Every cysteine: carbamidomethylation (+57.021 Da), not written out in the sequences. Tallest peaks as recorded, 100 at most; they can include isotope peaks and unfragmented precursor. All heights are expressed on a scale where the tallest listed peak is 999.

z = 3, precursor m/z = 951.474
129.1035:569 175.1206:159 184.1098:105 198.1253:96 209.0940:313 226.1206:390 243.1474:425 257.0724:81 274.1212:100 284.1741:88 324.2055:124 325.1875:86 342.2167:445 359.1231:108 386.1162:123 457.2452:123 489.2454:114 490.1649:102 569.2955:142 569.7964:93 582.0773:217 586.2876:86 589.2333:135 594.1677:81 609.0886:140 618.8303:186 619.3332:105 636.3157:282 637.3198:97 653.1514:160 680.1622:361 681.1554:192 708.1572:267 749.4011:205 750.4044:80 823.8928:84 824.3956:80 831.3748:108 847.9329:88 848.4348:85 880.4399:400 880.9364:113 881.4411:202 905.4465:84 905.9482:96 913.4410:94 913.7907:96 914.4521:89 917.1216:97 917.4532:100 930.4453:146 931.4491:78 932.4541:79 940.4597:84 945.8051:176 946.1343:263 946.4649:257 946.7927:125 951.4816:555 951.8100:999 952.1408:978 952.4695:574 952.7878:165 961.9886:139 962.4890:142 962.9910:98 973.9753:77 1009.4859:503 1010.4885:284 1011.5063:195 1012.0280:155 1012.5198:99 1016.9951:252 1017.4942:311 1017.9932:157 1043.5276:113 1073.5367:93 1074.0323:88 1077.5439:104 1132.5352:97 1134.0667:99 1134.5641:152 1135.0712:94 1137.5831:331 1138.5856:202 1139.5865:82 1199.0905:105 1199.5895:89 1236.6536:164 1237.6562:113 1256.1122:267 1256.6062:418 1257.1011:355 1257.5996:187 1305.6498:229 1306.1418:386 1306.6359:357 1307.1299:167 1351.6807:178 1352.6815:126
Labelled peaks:
ion	m/z
y8	1009.4859
b3	342.2167
b2	243.1474
y21²⁺ M+1	1256.6062
y7	880.4399
b2-NH3	226.1206
y21²⁺ M+2	1257.1011
y9	1137.5831
y8 M+1	1010.4885
y5	636.3157
y21²⁺	1256.1122
precursor-NH3³⁺ M+1	946.1343
precursor-NH3³⁺ M+2	946.4649
y6	749.4011
y9 M+1	1138.5856
y7 M+1	881.4411
y21²⁺ M+3	1257.5996
y10²⁺	618.8303
y11	1351.6807
precursor-NH3³⁺	945.8051
y10	1236.6536
y1	175.1206
y19²⁺ M+1	1134.5641
b8	930.4453
y9²⁺	569.2955
y16²⁺ M+1	962.4890
y16²⁺	961.9886
y11 M+1	1352.6815
precursor-NH3³⁺ M+3	946.7927
b3-H2O	324.2055
b4	457.2452
y4	489.2454
y10 M+1	1237.6562
b9	1043.5276
DEN internal	359.1231
b7	831.3748
y10²⁺ M+1	619.3332
DENM internal	490.1649
y19²⁺	1134.0667
y16²⁺ M+2	962.9910
y5 M+1	637.3198
y15²⁺ M+1	905.9482
y19²⁺ M+2	1135.0712
y9²⁺ M+1	569.7964
y14²⁺	847.9329
b5	586.2876
b3-NH3	325.1875
y14²⁺ M+1	848.4348
y15²⁺	905.4465
y9 M+2	1139.5865
y6 M+1	750.4044
b8 M+2	932.4541
b8 M+1	931.4491
Putative peptide: NKVDENMVIDETLDVKEMIFNAER
Assignment confidence: 99%
Formula: C121H198N32O43S2 | Calculated mass: 2851.3732 Da | Explained intensity: 49% | Bonds covered: 17 of 23 | Species: Homo sapiens | Measured neutral mass: 2851.400 Da | Residues the ladder does not order: N1-K2, N6-M7, E11-L13, N21-E23

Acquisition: The sample was prepared from Homo sapiens. Cleavage enzyme: trypsin. Precursor fragmentation: HCD.